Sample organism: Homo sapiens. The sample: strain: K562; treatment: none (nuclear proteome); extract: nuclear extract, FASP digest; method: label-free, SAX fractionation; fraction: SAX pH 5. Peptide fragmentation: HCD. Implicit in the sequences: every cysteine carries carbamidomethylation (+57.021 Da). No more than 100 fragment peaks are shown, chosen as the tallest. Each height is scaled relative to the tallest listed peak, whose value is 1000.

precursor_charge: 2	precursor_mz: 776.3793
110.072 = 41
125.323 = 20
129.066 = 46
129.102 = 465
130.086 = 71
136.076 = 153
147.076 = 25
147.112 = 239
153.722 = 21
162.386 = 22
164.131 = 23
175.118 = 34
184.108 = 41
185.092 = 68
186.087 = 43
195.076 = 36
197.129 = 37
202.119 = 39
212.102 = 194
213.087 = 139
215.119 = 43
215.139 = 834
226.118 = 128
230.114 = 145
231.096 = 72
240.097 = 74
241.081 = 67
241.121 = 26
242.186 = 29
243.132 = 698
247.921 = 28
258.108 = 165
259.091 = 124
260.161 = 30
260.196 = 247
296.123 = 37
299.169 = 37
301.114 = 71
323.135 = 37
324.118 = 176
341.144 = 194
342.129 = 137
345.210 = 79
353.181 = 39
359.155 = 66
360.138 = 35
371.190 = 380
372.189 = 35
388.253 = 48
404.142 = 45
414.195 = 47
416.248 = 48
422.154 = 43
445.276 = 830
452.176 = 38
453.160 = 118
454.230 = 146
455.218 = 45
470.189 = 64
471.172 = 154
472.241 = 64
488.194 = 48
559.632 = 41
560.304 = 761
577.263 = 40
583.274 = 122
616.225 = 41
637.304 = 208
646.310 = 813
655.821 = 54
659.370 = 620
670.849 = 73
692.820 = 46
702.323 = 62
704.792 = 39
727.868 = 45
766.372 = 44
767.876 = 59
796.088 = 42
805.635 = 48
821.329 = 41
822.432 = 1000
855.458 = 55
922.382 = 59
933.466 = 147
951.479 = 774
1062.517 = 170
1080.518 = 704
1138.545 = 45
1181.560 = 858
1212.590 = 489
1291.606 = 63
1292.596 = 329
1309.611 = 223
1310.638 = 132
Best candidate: LEQTEEYVN[Deamidated]GQLK, probability 0.99
Modified residues: deamidation on N9
Monoisotopic mass: 1550.7464 Da
Precursor mass error: -1.5 ppm
Matched intensity: 80%
Cleavages seen: 11 of 12
Protein's organism: Homo sapiens
Measured neutral mass: 1550.744 Da
Order not fixed by the main ion series: L1-E2
Labelled peaks:
- 129.102: y1-H2O
- 130.086: y1-NH3
- 136.076: imm. Y
- 147.112: y1
- 186.087: internal-GQ
- 202.119: internal-QT-CO
- 212.102: internal-QT-H2O
- 213.087: internal-TE-H2O
- 215.139: a2
- 230.114: internal-QT
- 231.096: internal-TE
- 240.097: internal-EQ-H2O
- 241.081: internal-EE-H2O
- 242.186: y2-H2O
- 243.132: b2
- 258.108: internal-EQ
- 259.091: internal-EE
- 260.196: y2
- 299.169: internal-GQL
- 301.114: internal-N[Deamidated]GQ
- 341.144: internal-EQT-H2O
- 342.129: internal-TEE-H2O
- 353.181: b3-H2O
- 359.155: internal-EQT
- 360.138: internal-TEE
- 371.190: b3
- 388.253: y3
- 404.142: internal-EEY-H2O
- 414.195: internal-N[Deamidated]GQL
- 422.154: internal-EEY
- 445.276: y4
- 454.230: b4-H2O
- 455.218: b4-NH3
- 472.241: b4
- 488.194: internal-EQTE
- 560.304: y5
- 583.274: b5-H2O
- 646.310: y11-H2O^2
- 659.370: y6
- 822.432: y7
- 933.466: y8-H2O
- 951.479: y8
- 1062.517: y9-H2O
- 1080.518: y9
- 1181.560: y10
- 1291.606: y11-H2O
- 1292.596: y11-NH3
- 1309.611: y11